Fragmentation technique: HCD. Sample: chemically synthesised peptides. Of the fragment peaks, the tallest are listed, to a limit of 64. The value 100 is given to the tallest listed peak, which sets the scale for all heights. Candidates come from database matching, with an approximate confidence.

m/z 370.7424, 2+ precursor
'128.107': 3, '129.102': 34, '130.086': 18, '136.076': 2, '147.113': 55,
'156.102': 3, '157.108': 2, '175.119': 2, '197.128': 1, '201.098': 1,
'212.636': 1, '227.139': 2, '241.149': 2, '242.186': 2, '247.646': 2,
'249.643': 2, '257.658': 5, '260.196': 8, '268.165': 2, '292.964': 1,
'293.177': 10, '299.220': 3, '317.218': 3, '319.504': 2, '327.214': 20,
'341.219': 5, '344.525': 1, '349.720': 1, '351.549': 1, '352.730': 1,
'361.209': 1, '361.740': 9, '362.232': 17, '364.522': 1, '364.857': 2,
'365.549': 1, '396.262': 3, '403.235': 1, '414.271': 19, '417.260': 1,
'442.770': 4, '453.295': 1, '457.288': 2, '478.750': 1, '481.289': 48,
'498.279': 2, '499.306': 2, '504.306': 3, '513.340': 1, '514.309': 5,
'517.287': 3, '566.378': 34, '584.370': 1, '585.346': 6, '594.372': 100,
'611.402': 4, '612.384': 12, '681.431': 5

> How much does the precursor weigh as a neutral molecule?
739.470 Da; that is (m/z − 1.00728) times 2.

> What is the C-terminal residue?
Lysine, symbol K.

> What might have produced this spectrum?
RAVPGLK
Confidence in the match: 0.99

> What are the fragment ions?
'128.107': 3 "none", '129.102': 34 "y1-H2O", '130.086': 18 "y1-NH3", '136.076': 2 "none", '147.113': 55 "y1",
'156.102': 3 "none", '157.108': 2 "none", '175.119': 2 "none", '197.128': 1 "VP internal", '201.098': 1 "none",
'212.636': 1 "b4++", '227.139': 2 "none", '241.149': 2 "b5++", '242.186': 2 "y2-H2O", '247.646': 2 "none",
'249.643': 2 "none", '257.658': 5 "none", '260.196': 8 "y2", '268.165': 2 "AVP internal", '292.964': 1 "none",
'293.177': 10 "none", '299.220': 3 "a3", '317.218': 3 "y3", '319.504': 2 "none", '327.214': 20 "b3",
'341.219': 5 "none", '344.525': 1 "none", '349.720': 1 "none", '351.549': 1 "none", '352.730': 1 "none",
'361.209': 1 "none", '361.740': 9 "parent-H2O++", '362.232': 17 "parent-NH3++", '364.522': 1 "none", '364.857': 2 "none",
'365.549': 1 "none", '396.262': 3 "y4-H2O", '403.235': 1 "none", '414.271': 19 "y4", '417.260': 1 "none",
'442.770': 4 "none", '453.295': 1 "a5", '457.288': 2 "none", '478.750': 1 "none", '481.289': 48 "b5",
'498.279': 2 "none", '499.306': 2 "none", '504.306': 3 "none", '513.340': 1 "y5", '514.309': 5 "none",
'517.287': 3 "none", '566.378': 34 "a6", '584.370': 1 "none", '585.346': 6 "none", '594.372': 100 "b6",
'611.402': 4 "none", '612.384': 12 "none", '681.431': 5 "none"